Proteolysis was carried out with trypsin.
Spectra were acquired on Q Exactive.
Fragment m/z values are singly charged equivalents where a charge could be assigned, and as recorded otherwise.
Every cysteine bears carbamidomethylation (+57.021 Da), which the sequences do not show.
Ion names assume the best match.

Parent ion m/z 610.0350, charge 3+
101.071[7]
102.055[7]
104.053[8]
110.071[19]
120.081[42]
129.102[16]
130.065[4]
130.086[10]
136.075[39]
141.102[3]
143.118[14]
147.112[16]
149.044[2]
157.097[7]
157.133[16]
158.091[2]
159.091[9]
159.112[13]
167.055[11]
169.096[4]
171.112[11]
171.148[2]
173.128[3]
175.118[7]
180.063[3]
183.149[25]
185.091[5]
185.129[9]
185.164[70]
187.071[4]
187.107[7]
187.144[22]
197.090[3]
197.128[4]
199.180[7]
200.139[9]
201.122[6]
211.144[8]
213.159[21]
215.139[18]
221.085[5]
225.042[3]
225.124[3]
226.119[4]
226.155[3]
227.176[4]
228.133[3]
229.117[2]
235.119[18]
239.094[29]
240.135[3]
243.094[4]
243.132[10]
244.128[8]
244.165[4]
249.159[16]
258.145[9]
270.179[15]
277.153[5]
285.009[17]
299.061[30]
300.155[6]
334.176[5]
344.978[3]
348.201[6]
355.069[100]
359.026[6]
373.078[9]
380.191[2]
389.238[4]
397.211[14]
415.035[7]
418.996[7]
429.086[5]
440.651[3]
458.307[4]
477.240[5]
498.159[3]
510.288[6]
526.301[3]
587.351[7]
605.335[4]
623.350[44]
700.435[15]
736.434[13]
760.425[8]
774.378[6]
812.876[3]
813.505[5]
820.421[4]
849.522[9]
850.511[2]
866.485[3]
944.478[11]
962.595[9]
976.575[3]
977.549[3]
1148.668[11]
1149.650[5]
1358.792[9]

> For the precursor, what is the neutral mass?
1827.083 Da; that is (m/z − 1.00728) times 3.

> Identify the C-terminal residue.
Lysine, K.

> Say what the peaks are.
102.055 E immonium, 110.071 H immonium, 129.102 y1-H2O, 130.086 y1-NH3, 147.112 y1, 185.164 a2, 213.159 b2, 258.145 y2-H2O, 270.179 b3, 300.155 IGE internal, 348.201 LPH internal, 380.191 HIE internal, 389.238 y3, 510.288 PIGEL internal, 526.301 y4, 605.335 y5-H2O, 623.350 y5, 736.434 y6, 849.522 y7, 866.485 b9, 962.595 y8, 1148.668 y10, 1358.792 y12

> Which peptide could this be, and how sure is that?
LVGLSPIGELLLPHIEK
Probability correct: 99%
Competing matches: none close

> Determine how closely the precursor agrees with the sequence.
The calculated m/z is 610.0363, so the error is -2.1 ppm.

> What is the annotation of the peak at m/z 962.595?
The ion y8 gives the peak at m/z 962.595; it corresponds to the last 8 residues (LLLPHIEK), charge 1+.